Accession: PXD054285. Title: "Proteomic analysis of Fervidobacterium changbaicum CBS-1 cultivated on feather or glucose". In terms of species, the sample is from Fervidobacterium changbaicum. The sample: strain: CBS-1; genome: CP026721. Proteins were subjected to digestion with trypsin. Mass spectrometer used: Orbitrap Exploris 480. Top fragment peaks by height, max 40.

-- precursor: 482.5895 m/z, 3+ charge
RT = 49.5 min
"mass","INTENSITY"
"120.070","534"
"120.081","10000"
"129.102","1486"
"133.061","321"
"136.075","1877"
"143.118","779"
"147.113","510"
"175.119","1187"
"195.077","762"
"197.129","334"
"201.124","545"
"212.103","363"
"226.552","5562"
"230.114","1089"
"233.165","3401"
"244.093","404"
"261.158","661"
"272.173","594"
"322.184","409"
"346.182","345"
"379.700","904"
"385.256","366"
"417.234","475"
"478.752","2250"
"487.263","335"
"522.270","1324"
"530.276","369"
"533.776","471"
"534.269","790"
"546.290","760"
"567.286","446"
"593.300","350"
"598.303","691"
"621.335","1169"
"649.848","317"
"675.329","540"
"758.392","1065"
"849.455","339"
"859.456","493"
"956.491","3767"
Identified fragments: 322.18 [y2 +RF], 522.27 [y4 +AE], 621.34 [y5 +V], 758.39 [y6 +H], 379.70 [y6^2+], 859.46 [y7 +T], 956.49 [y8 +P], 478.75 [y8^2+], 593.30 [y10^2+ +TQ], 649.85 [y11^2+ +L], 261.16 [b2 +FL], 533.78 [y9-H2O^2+], 534.27 [y9-NH3^2+], 233.17 [a2], 212.10 [internal TQ-H2O], 230.11 [internal TQ], 120.08 [Imm-F]
Best match: FLTQPTHVAERF, probability 0.99
Chemical formula: C67H100N18O18
Theoretical neutral mass: 1444.7463 Da
Precursor error: +0.3 ppm
Intensity explained: 60%
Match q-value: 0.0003
From protein: ATP synthase subunit beta (atpD, A0ABX5QTU6)
Precursor neutral mass: 1444.747 Da
Order taken from the database: T3-Q4, A9-E10, R11-F12